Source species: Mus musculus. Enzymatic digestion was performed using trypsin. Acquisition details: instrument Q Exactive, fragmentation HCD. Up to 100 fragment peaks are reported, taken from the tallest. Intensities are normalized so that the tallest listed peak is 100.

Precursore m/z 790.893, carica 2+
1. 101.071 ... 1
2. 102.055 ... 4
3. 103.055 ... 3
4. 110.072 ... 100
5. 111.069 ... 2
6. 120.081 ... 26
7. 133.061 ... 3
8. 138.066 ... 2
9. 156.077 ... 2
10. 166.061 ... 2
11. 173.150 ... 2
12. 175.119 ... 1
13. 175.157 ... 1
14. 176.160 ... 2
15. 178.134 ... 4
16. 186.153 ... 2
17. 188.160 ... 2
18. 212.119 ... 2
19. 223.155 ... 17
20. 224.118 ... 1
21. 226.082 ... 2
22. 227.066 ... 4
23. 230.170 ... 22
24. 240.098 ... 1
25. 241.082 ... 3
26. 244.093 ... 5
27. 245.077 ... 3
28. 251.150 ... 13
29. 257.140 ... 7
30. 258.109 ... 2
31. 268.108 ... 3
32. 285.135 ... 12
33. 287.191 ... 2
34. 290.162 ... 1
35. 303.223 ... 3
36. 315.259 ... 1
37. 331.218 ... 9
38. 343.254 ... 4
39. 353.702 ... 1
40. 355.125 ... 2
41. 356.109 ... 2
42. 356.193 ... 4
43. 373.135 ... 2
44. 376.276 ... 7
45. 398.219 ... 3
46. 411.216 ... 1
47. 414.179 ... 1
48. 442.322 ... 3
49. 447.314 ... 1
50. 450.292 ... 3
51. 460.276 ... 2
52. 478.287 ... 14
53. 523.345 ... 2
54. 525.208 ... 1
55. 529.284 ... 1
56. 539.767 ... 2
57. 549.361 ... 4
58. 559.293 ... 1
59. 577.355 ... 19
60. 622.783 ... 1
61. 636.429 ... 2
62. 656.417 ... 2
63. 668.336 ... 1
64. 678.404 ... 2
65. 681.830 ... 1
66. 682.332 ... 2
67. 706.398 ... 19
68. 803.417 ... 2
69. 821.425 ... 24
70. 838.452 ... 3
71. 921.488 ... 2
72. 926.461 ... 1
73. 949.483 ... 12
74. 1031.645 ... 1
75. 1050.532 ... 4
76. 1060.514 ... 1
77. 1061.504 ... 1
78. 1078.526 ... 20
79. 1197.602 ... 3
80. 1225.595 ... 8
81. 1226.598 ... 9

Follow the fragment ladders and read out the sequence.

A precursor at m/z 790.893 with charge 2+ means a neutral mass of 1579.771 Da.

Beginning at a proton (1.007), read the b ions from the N-terminus:
b1 331.218: +330.211 = T with the terminal +229.16
b2 478.287: +147.069 = F
b3 577.355: +99.068 = V
b4 706.398: +129.043 = E
b5 821.425: +115.027 = D
b6 949.483: +128.058 = Q
b7 1078.526: +129.043 = E
b8 1225.595: +147.069 = F
Whole peptide (MH+, less water) minus the last b ion: 337.17 = a gap (residues unknown)

Putting the steps together: [TMT6plex]-TFVEDQEF(337.17 Da). This is not a full sequence.

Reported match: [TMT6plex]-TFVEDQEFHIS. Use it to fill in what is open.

HIS accounts for the 337.17 gap (calc. 337.175).
The peptide's calculated mass is 1579.772 Da.

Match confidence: firm, 99%
Annotated peaks:
101.071 immonium Q
102.055 immonium E
110.072 immonium H
120.081 immonium F
223.155 internal HI-28
227.066 internal ED-18
230.170 intact tag
240.098 internal QE-18
244.093 internal DQ
245.077 internal ED
251.150 internal HI
257.140 internal FH-28
258.109 internal QE
285.135 internal FH
303.223 a1
331.218 b1
355.125 internal EDQ-18
356.193 y3
373.135 internal EDQ
398.219 internal FHI
414.179 internal EFH
450.292 a2
460.276 b2-18
478.287 b2
549.361 a3
577.355 b3
678.404 a4
681.830 b9(2+)
682.332 b9(2+)+i
706.398 b4
803.417 b5-18
821.425 b5
921.488 a6
949.483 b6
1050.532 a7
1060.514 b7-18
1061.504 b7-17
1078.526 b7
1197.602 a8
1225.595 b8
1226.598 b8+i